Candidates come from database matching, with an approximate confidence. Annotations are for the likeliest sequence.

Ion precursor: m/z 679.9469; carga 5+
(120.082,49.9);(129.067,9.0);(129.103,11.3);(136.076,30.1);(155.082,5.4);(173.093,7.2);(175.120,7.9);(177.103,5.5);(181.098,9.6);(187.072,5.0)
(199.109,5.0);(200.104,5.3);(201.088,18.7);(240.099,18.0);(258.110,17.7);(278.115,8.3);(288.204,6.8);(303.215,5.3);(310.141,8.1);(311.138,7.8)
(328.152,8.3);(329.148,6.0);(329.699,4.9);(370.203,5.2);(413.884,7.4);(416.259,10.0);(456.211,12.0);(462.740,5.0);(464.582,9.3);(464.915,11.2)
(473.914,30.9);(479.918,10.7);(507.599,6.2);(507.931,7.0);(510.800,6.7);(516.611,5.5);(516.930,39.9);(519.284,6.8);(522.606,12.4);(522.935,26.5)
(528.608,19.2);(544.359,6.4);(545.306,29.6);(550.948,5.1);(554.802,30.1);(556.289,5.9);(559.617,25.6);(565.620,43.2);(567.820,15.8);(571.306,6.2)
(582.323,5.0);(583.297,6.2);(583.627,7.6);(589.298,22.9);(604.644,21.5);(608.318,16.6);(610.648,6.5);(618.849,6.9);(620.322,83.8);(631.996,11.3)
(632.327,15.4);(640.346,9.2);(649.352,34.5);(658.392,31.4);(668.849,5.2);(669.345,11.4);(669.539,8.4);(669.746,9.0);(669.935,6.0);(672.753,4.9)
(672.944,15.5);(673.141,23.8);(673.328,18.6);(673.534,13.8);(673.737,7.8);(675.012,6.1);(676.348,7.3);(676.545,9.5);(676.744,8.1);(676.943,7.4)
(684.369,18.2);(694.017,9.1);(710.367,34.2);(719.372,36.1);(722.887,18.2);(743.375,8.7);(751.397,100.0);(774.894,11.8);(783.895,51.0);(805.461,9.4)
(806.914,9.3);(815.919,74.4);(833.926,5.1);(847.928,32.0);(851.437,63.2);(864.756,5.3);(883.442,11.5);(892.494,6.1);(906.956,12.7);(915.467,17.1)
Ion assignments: [(303.215, "y2 +RK"), (544.359, "y4 +QL"), (510.800, "y8^2+"), (567.820, "y9^2+ +N"), (649.352, "y10^2+ +Y"), (722.887, "y11^2+ +F"), (751.397, "y12^2+ +G"), (815.919, "y13^2+ +E"), (851.437, "y14^2+ +A"), (915.467, "y15^2+ +Q"), (610.648, "y15^3+"), (640.346, "b6"), (462.740, "b8^2+ +FH"), (519.284, "b9^2+ +L"), (554.802, "b10^2+ +A"), (370.203, "b10^3+"), (620.322, "b11^2+ +M"), (413.884, "b11^3+"), (668.849, "b12^2+ +P"), (719.372, "b13^2+ +T"), (479.918, "b13^3+"), (783.895, "b14^2+ +E"), (522.935, "b14^3+"), (847.928, "b15^2+ +Q"), (565.620, "b15^3+"), (883.442, "b16^2+ +A"), (589.298, "b16^3+"), (129.103, "y1-H2O"), (806.914, "y13-H2O^2+"), (906.956, "y15-NH3^2+"), (710.367, "b13-H2O^2+"), (774.894, "b14-H2O^2+"), (676.348, "p-H2O^5+"), (676.545, "p-NH3^5+"), (173.093, "int AE-CO"), (181.098, "int PT-H2O"), (187.072, "int EG"), (199.109, "int PT"), (200.104, "int QA"), (201.088, "int AE"), (240.099, "int EQ-H2O"), (258.110, "int EQ"), (278.115, "int YN"), (310.141, "int PTE-H2O"), (311.138, "int FY"), (328.152, "int PTE"), (329.148, "int EQA"), (456.211, "int PTEQ"), (120.082, "immonium F"), (136.076, "immonium Y"), (676.744, "p-NH3^5+ M+1"), (676.943, "p-NH3^5+ M+2")]
Sequence: KGNKPDFHLAMPTEQAEGFYNSFLEQLRK
Estimated probability: 0.99
Lower-ranked matches: n/a
Molecular formula: C153H231N41O45S
Matched intensity: 65%
Backbone bonds with an ion: 17 of 28
Species: Homo sapiens

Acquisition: The material is from Homo sapiens. Fragmentation mode: HCD.